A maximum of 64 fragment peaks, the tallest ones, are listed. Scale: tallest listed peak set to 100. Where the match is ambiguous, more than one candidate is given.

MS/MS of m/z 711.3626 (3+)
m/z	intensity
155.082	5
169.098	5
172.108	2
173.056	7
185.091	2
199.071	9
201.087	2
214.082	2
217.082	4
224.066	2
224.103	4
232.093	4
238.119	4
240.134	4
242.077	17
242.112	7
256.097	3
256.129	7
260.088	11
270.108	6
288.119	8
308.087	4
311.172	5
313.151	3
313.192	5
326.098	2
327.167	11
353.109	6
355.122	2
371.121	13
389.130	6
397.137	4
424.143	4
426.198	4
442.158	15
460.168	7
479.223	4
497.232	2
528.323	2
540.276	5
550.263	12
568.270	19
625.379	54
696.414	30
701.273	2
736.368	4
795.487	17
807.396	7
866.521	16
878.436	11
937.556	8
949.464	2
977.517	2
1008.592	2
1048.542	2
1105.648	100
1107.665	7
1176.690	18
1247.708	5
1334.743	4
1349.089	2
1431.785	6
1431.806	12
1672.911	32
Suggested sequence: DGSEAPGSPSAAPAAAVAPAGRPK
ID confidence: 99%
Next best: nothing close
Formula: C90H146N28O32
Precursor error: +0.1 ppm
Bonds covered: 15 of 23
Neutral mass: 2131.066 Da
Identified fragments: y(5) 528.323 | y(6) 625.379 | y(6) 2+ 313.192 | y(7) 696.414 | y(8) 795.487 | y(9) 866.521 | y(10) 937.556 | y(11) 1008.592 | y(12) 1105.648 | y(13) 1176.690 | y(15) 1334.743 | y(16) 1431.806 | y(19) 1672.911 | b(2) 173.056 | b(3) 260.088 | b(4) 389.130 | b(5) 460.168 | b(8) 701.273 | b(3)-H2O 242.077 | b(4)-H2O 371.121 | b(5)-H2O 442.158 | a(3) 232.093 | internal-PG 155.082 | internal-AP 169.098 | internal-SP 185.091 | internal-SE-H2O 199.071 | internal-EA 201.087 | internal-SE 217.082 | internal-PGS-H2O 224.103 | internal-PSA-H2O 238.119 | internal-AAP 240.134 | internal-PGS 242.112 | internal-PSA 256.129 | internal-SEA-H2O 270.108 | internal-SEA 288.119 | internal-AAPA 311.172 | internal-APGS 313.151 | internal-PSAA 327.167 | internal-PGSPS 426.198 | internal-PGSPSA 497.232

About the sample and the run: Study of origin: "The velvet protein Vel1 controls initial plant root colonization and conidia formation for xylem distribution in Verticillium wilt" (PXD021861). The analysed material came from Verticillium dahliae JR2. Digestion: trypsin. Measurements were performed with Q Exactive HF as the instrument. Note that fragments of known charge are reported as if singly charged.